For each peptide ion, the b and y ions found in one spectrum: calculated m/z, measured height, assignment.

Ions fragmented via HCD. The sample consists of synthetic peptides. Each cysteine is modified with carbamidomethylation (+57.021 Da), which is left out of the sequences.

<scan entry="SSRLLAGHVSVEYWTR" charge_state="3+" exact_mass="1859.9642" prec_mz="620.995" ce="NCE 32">
<mass>175.119 276.167 331.172 411.733 444.257 461.267 462.246 504.783 554.317 557.341 588.793 617.304 618.838 625.309 628.378 652.823 685.399 700.370 709.365 754.352 822.458 853.420 921.526 940.452 1039.521</mass>
<h>12 3 2 100 2 24 7 24 4 4 4 2 10 24 8 2 62 3 1 26 24 20 1 88 26</h>
<assignment>"y1" "y2" "b3" "b8²⁺" "b4" "b9²⁺" "y3" "b10²⁺" "b11²⁺" "b5" "y9²⁺" "y10²⁺" "b12²⁺" "y4" "b6" "y11²⁺" "b7" "b13²⁺" "y12²⁺" "y5" "b8" "y6" "b9" "y7" "y8"</assignment>
</scan>

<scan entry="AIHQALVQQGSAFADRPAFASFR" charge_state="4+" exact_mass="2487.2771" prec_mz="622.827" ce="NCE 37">
<mass>175.119 185.128 317.687 322.187 367.221 398.211 409.219 431.251 450.246 476.262 480.257 521.283 523.791 533.775 569.294 627.325 634.367 642.828 678.346 698.362 721.862 733.436 750.373 795.415 814.402 878.432 927.966 951.516</mass>
<h>23 3 5 25 3 2 4 3 36 57 7 73 2 7 31 7 79 50 34 4 34 30 100 39 48 10 1 2</h>
<assignment>"y1" "b2" "b6²⁺" "y2" "b7²⁺" "y7²⁺" "y3" "b8²⁺" "b4" "y8²⁺" "y4" "b5" "b10²⁺" "y9²⁺" "y10²⁺" "y5" "b6" "y11²⁺" "y12²⁺" "y6" "y13²⁺" "b7" "y14²⁺" "y7" "y15²⁺" "y16²⁺" "y17²⁺" "y8"</assignment>
</scan>

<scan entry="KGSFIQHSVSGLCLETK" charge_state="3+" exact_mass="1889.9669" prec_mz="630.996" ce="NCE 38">
<mass>147.113 186.124 248.160 273.156 377.203 382.205 399.716 420.224 443.233 490.287 492.767 533.308 536.283 564.793 615.811 621.336 650.318 661.367 701.351 763.402 798.426 820.423 822.414 885.458 907.455 1006.524 1093.556 1230.615 1241.664</mass>
<h>57 17 100 5 38 3 31 19 34 22 3 29 3 24 3 16 40 53 12 9 12 33 7 3 69 22 34 12 7</h>
<assignment>"y1" "b2" "y2" "b3" "y3" "y6²⁺" "b7²⁺" "b4" "b8²⁺" "y4" "b9²⁺" "b5" "b10²⁺" "b11²⁺" "y11²⁺" "b12²⁺" "y5" "b6" "b13²⁺" "y6" "b7" "y7" "b15²⁺" "b8" "y8" "y9" "y10" "y11" "b12"</assignment>
</scan>

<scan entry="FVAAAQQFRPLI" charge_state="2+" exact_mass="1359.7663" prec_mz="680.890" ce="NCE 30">
<mass>132.102 245.186 247.144 318.181 342.239 389.218 451.266 460.255 486.785 498.340 510.275 588.314 645.408 716.373 773.467 901.525 972.562 1019.542 1043.600 1114.637</mass>
<h>2 2 71 52 21 20 5 10 5 24 2 4 36 3 41 51 60 24 48 100</h>
<assignment>"y1" "y2" "b2" "b3" "y3" "b4" "y7²⁺" "b5" "y8²⁺" "y4" "b9²⁺" "b6" "y5" "b7" "y6" "y7" "y8" "b9" "y9" "y10"</assignment>
</scan>

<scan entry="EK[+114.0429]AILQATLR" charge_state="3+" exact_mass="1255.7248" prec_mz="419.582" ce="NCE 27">
<mass>175.119 195.129 230.648 288.203 294.677 335.200 351.219 372.188 389.251 399.229 443.279 460.288 485.272 556.309 588.346 669.393 701.430 797.452</mass>
<h>11 2 2 9 2 3 2 8 36 2 1 100 2 30 50 15 6 2</h>
<assignment>"y1" "y3²⁺" "y4²⁺" "y2" "y5²⁺" "b5²⁺" "y6²⁺" "b2" "y3" "b6²⁺" "y8²⁺" "y4" "b8²⁺" "b4" "y5" "b5" "y6" "b6"</assignment>
</scan>

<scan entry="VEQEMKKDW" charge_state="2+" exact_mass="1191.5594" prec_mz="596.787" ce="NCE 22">
<mass>205.097 229.118 320.124 357.177 448.219 482.731 486.219 494.742 547.253 576.314 617.260 707.354 745.355 836.397 873.450 964.456 988.477 1093.498</mass>
<h>21 38 22 12 15 100 14 68 59 12 8 20 3 22 19 29 23 3</h>
<assignment>"y1" "b2" "y2" "b3" "y3" "y7²⁺" "b4" "b8²⁺" "y8²⁺" "y4" "b5" "y5" "b6" "y6" "b7" "y7" "b8" "y8"</assignment>
</scan>

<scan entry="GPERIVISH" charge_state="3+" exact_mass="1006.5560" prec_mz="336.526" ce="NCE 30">
<mass>155.081 156.077 220.616 228.134 243.109 277.158 284.124 356.193 362.727 427.248 440.225 455.261 475.775 553.309 568.345</mass>
<h>8 100 6 1 49 2 1 16 11 56 14 6 5 5 2</h>
<assignment>"b2" "y1" "b4²⁺" "y4²⁺" "y2" "b5²⁺" "b3" "y3" "y6²⁺" "y7²⁺" "b4" "y4" "y8²⁺" "b5" "y5"</assignment>
</scan>

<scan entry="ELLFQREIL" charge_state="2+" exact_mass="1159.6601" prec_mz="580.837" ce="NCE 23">
<mass>132.102 243.134 245.186 356.218 374.229 394.227 403.232 458.748 459.774 503.286 515.290 516.316 530.330 631.345 658.388 787.446 805.457 916.489 918.541 1029.573 1031.625</mass>
<h>23 58 12 24 2 6 10 32 21 4 28 2 23 2 51 13 100 39 71 17 1</h>
<assignment>"y1" "b2" "y2" "b3" "y3" "b6²⁺" "y6²⁺" "b7²⁺" "y7²⁺" "b4" "b8²⁺" "y8²⁺" "y4" "b5" "y5" "b6" "y6" "b7" "y7" "b8" "y8"</assignment>
</scan>

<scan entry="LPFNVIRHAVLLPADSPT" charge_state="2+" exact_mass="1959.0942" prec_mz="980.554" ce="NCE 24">
<mass>217.118 304.150 524.806 571.324 574.340 587.267 630.882 684.408 687.424 700.351 735.951 771.469 813.435 828.983 840.509 872.499 875.486 912.504 921.025 924.012 977.568 1048.605 1120.600 1147.673 1260.758 1276.701 1373.842 1389.785 1656.958 1743.990</mass>
<h>16 7 2 3 5 100 15 2 26 23 3 8 6 47 4 38 2 4 5 4 3 5 2 12 19 2 65 2 3 3</h>
<assignment>"y2" "y3" "b9²⁺" "b5" "b10²⁺" "y6" "b11²⁺" "b6" "b12²⁺" "y7" "b13²⁺" "b14²⁺" "y8" "b15²⁺" "b7" "b16²⁺" "y16²⁺" "y9" "b17²⁺" "y17²⁺" "b8" "b9" "y11" "b10" "b11" "y12" "b12" "y13" "b15" "b16"</assignment>
</scan>

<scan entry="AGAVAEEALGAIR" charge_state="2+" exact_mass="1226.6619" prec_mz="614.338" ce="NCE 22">
<mass>129.066 175.119 200.103 288.203 299.171 359.240 370.208 416.262 465.256 499.251 514.790 529.346 550.309 578.820 600.383 628.294 699.331 729.425 812.415 858.468 869.436 929.505 940.473 1028.573 1053.557</mass>
<h>2 12 29 12 50 12 29 59 2 18 17 25 6 2 30 13 16 36 23 57 7 100 7 7 4</h>
<assignment>"b2" "y1" "b3" "y2" "b4" "y3" "b5" "y4" "y9²⁺" "b6" "y10²⁺" "y5" "y11²⁺" "y12²⁺" "y6" "b7" "b8" "y7" "b9" "y8" "b10" "y9" "b11" "y10" "b12"</assignment>
</scan>

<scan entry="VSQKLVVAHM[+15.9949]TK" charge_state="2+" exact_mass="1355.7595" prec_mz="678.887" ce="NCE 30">
<mass>147.113 248.160 315.166 395.196 443.261 521.807 532.255 556.345 585.837 603.292 605.834 629.353 655.414 702.360 754.482 801.429 914.513 1042.608</mass>
<h>11 9 8 23 28 25 31 48 13 54 22 45 40 65 19 100 83 31</h>
<assignment>"y1" "y2" "b3" "y3" "b4" "y9²⁺" "y4" "b5" "y10²⁺" "y5" "b11²⁺" "y11²⁺" "b6" "y6" "b7" "y7" "y8" "y9"</assignment>
</scan>

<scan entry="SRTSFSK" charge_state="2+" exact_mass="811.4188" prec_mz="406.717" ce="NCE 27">
<mass>147.113 234.145 244.140 333.664 345.188 363.201 381.213 432.220 468.245 569.293 579.289 666.321</mass>
<h>64 41 6 5 4 1 4 21 3 16 84 100</h>
<assignment>"y1" "y2" "b2" "b6²⁺" "b3" "y6²⁺" "y3" "b4" "y4" "y5" "b5" "b6"</assignment>
</scan>